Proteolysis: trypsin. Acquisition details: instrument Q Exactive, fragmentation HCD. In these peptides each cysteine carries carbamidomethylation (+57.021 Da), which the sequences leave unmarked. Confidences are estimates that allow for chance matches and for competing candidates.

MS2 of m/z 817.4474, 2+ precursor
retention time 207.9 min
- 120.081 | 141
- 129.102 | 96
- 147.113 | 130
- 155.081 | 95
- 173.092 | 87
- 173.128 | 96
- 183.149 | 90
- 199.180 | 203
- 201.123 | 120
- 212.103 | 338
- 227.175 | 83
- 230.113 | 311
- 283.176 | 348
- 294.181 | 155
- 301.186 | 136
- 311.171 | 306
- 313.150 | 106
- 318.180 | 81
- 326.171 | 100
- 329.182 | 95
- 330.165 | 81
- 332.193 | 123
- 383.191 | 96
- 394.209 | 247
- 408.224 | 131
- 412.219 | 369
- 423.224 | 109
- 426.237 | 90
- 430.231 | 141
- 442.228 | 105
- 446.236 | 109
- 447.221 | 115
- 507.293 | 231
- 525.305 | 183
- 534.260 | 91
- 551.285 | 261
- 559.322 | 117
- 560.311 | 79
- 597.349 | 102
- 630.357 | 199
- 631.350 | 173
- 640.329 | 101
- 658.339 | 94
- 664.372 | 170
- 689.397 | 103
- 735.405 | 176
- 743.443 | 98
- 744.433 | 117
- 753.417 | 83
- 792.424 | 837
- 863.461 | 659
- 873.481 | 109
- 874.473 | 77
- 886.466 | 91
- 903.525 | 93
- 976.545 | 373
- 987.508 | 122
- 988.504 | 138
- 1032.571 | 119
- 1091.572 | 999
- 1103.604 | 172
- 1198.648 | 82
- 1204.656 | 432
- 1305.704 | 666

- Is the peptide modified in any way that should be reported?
  No modification to report.

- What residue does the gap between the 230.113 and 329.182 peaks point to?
  The peaks are 99.069 apart, matching valine (V) with residue mass 99.068.

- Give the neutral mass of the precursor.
  The value is 1632.880 Da, the product of (m/z − 1.00728) and 2.

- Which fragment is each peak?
  immonium F = 120.08, y1-H2O+ = 129.10, y1+ = 147.11, int TV-CO = 173.13, int TV = 201.12, b3-H2O+ = 212.10, b3+ = 230.11, y2+ = 294.18, a4+ = 301.19, b4-H2O+ = 311.17, b4+ = 329.18, int TID = 330.17, b5-H2O+ = 412.22, y3+ = 423.22, b5+ = 430.23, int AIQE = 442.23, b6-H2O+ = 525.31, y4-NH3+ = 534.26, y4+ = 551.29, b7-H2O+ = 640.33, b7+ = 658.34, y5+ = 664.37, y6+ = 735.41, y14++ = 753.42, y7+ = 792.42, y8+ = 863.46, y9+ = 976.55, y10+ = 1091.57, y11+ = 1204.66, y12+ = 1305.70

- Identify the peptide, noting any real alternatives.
  AGTVTIDLAGAIQEFK
Estimated probability: 99%
Lower-ranked matches: nothing close

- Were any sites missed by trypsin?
  There are none.

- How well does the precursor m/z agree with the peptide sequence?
  By calculation the m/z is 817.4434, which means an error of +4.9 ppm.